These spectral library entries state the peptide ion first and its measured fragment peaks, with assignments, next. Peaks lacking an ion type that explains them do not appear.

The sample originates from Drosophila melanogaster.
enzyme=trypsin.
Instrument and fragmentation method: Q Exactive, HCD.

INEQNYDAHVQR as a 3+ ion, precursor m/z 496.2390
101.07 45 immonium Q
102.06 43 immonium E
110.07 94 immonium H
136.08 64 immonium Y
175.12 78 y1
211.11 27 b2-NH3
216.10 29 int(NE-CO)
226.08 25 int(NE-H2O)
228.13 40 b2
244.09 35 int(NE)
270.16 20 y4^2
303.18 60 y2
305.67 35 y5^2
363.19 22 y6^2
402.25 66 y3
444.72 22 y7^2
501.74 26 y8^2
539.31 71 y4
556.77 27 y9-H2O^2
557.26 39 y9-NH3^2
610.34 100 y5
725.37 90 y6
888.43 49 y7
1002.47 56 y8
Conf.: 99%

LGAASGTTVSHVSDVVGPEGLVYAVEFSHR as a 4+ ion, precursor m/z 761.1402
110.07 10 immonium H
120.08 13 immonium F
136.08 34 immonium Y
143.12 16 a2
155.08 20 int(GP)
171.11 75 b2
175.12 18 y1
187.07 10 int(EG)
200.10 9 int(GAA)
227.10 16 int(PE)
235.11 11 int(YA)
242.15 57 b3
284.12 50 int(GPE)
285.19 12 a4
313.19 11 b4
341.15 21 int(GPEG)
397.21 9 int(PEGL)
399.21 11 y3
504.75 12 y8^2
546.28 29 y4
554.29 9 y9^2
642.32 11 b14^2
675.32 36 y5
752.38 10 y13^2
774.39 42 y6
780.89 13 y14^2
1008.49 100 y8
1107.56 43 y9
1277.66 14 y11
1560.78 9 y14
Conf.: 99%